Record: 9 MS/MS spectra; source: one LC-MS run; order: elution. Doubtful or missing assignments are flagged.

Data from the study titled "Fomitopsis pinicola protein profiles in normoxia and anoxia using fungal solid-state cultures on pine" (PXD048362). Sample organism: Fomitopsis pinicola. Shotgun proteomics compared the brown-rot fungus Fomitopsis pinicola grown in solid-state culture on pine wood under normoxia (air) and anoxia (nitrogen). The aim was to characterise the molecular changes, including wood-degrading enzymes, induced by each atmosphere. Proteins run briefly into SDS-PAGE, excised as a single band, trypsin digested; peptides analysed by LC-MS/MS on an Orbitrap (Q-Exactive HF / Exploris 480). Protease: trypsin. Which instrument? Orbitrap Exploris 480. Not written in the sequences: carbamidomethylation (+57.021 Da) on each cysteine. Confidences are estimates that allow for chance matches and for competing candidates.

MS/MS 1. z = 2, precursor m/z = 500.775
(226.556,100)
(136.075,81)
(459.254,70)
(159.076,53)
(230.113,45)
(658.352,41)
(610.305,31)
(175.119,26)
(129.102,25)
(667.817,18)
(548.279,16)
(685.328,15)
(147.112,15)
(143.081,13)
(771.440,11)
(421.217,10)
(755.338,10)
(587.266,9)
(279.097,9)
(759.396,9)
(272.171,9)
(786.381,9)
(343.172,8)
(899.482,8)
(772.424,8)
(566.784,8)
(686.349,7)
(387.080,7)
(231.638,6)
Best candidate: ASAGISAQPAK, 40% / ASAIGSAQPAK, 15% / another sequence or form, 45%
Identified fragments for the first candidate:
| m/z | ion |
|---|---|
| 159.08 | b2 |
| 230.11 | b3 |
| 658.35 | a8 |
| 129.10 | y1-H2O |
| 147.11 | y1 |
| 771.44 | y8 |
| 686.35 | b8 |

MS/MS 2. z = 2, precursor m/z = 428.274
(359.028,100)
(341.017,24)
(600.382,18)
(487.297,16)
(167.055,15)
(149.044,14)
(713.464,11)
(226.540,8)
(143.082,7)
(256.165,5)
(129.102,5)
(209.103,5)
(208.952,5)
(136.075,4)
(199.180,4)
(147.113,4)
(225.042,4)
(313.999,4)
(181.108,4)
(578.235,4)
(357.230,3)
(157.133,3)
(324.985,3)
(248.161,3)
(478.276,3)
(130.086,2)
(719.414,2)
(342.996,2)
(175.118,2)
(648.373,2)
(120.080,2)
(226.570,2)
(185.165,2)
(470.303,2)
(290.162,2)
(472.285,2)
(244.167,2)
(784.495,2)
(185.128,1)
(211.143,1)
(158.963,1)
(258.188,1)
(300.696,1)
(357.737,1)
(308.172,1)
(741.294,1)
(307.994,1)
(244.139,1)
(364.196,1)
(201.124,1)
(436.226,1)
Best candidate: AALLSRPK, 90%
Identified fragments:
| m/z | ion |
|---|---|
| 600.38 | y5 |
| 487.30 | y4 |
| 713.46 | y6 |
| 143.08 | b2 |
| 256.17 | b3 |
| 129.10 | y1-H2O |
| 147.11 | y1 |
| 357.23 | y6++ |
| 130.09 | y1-NH3 |
| 244.17 | y2 |
| 784.50 | y7 |
| 300.70 | y5++ |
Apparently also in the isolation window: HAVLGMTK (2+, m/z 428.74): b2 209.10, y2 248.16, b3 308.17, b5 478.28, y6 648.37, y7 719.41

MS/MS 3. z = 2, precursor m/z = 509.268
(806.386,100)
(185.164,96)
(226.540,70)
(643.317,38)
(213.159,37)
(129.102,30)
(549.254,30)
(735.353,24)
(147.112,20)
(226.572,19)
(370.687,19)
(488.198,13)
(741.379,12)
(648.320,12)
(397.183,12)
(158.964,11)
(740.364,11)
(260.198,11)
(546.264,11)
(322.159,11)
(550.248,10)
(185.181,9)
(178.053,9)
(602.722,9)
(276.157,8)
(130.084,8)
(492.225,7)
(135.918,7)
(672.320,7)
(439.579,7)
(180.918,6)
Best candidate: none found

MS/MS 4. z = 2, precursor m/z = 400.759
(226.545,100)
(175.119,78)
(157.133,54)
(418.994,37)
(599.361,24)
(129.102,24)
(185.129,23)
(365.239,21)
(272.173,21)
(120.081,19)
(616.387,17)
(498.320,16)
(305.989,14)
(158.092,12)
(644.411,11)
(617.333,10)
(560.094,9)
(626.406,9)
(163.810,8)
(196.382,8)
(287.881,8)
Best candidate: no reliable match

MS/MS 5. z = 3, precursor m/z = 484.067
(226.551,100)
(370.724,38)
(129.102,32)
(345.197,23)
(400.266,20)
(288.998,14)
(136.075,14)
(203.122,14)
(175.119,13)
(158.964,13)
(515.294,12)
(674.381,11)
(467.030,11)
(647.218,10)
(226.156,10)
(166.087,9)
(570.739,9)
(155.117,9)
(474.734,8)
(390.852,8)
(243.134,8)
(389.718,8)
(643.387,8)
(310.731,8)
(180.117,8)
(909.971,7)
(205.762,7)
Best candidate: no reliable match

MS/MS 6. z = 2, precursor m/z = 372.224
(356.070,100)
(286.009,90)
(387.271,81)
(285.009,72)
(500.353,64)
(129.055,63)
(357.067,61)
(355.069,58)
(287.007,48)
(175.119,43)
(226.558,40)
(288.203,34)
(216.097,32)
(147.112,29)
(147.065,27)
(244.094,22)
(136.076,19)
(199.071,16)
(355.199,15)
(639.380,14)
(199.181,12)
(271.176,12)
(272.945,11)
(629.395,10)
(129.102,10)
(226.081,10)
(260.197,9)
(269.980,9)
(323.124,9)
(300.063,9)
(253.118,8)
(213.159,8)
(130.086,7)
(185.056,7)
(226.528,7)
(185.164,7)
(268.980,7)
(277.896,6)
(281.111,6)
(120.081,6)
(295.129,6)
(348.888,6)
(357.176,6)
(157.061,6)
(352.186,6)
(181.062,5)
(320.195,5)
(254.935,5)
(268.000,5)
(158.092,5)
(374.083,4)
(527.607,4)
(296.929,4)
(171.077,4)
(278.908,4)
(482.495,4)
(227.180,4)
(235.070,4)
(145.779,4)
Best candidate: DGALVLR, 35% / another sequence or form, 65%
Identified fragments:
| m/z | ion |
|---|---|
| 387.27 | y3 |
| 500.35 | y4 |
| 175.12 | y1 |
| 288.20 | y2 |
| 216.10 | a3 |
| 244.09 | b3 |
| 271.18 | y2-NH3 |
| 226.08 | b3-H2O |
| 357.18 | b4 |
| 158.09 | y1-NH3 |

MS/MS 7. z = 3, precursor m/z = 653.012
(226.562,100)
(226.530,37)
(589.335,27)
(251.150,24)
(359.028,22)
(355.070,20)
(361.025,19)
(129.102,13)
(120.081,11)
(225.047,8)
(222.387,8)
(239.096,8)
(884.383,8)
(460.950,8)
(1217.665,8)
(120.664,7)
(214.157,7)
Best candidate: LHIVEIDHQAPDPPFTK, 60% / another sequence or form, 40%
Identified fragments:
| m/z | ion |
|---|---|
| 589.34 | y5 |
| 251.15 | b2 |
| 129.10 | y1-H2O |
| 120.08 | imm(F) |

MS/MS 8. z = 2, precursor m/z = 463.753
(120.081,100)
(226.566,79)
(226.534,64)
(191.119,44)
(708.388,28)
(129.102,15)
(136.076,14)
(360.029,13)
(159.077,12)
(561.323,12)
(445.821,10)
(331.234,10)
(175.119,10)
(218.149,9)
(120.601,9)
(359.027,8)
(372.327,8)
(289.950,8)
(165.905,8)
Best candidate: unidentified

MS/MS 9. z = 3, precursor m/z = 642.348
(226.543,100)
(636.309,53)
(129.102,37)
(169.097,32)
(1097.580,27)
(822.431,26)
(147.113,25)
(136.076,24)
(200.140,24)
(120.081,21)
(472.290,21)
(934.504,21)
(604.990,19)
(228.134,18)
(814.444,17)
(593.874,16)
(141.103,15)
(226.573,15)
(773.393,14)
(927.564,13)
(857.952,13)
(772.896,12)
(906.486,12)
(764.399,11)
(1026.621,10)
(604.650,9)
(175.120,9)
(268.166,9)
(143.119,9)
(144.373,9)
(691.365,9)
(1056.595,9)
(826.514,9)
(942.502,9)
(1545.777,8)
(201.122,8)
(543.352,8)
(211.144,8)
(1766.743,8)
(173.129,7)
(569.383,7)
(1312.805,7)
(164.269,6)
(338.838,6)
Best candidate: no confident match